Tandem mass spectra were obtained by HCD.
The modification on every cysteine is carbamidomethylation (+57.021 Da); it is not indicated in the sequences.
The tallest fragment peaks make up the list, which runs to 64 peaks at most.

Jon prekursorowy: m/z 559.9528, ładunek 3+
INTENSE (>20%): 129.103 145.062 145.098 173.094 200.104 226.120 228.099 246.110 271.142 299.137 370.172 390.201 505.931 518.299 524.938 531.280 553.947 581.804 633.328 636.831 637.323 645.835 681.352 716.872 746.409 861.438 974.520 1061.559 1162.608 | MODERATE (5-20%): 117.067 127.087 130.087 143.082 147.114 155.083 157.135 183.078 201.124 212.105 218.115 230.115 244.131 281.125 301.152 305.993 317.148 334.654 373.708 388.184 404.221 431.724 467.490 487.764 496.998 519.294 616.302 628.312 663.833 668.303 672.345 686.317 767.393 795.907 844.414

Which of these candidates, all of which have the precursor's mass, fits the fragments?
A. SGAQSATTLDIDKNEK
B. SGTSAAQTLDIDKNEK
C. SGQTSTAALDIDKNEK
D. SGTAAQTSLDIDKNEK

D

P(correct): 0.99
Fragment matches: a2 117.067, y1-H2O 129.103, y1-NH3 130.087, internal AA 143.082, b2 145.062, internal TA-CO 145.098, y1 147.114, internal TA-H2O 155.083, internal TA 173.094, internal AQ 200.104, internal SL 201.124, internal QT-H2O 212.105, a3 218.115, b3-H2O 228.099, internal QT 230.115, internal DK 244.131, b3 246.110, internal AAQ 271.142, b4-H2O 299.137, internal AQT 301.152, b4 317.148, b5-H2O 370.172, y6^2 373.708, b5 388.184, y3 390.201, y8^2 487.764, y4 518.299, y9^2 531.280, p-H2O^3 553.947, y10^2 581.804, y5-NH3 616.302, y5 633.328, y11-H2O^2 636.831, y11-NH3^2 637.323, y11^2 645.835, y12-H2O^2 672.345, y12^2 681.352, b8-H2O 686.317, y13^2 716.872, y6 746.409, y14^2 767.393, y15^2 795.907, y7-NH3 844.414, y7 861.438, y8 974.520, y9 1061.559, y10 1162.608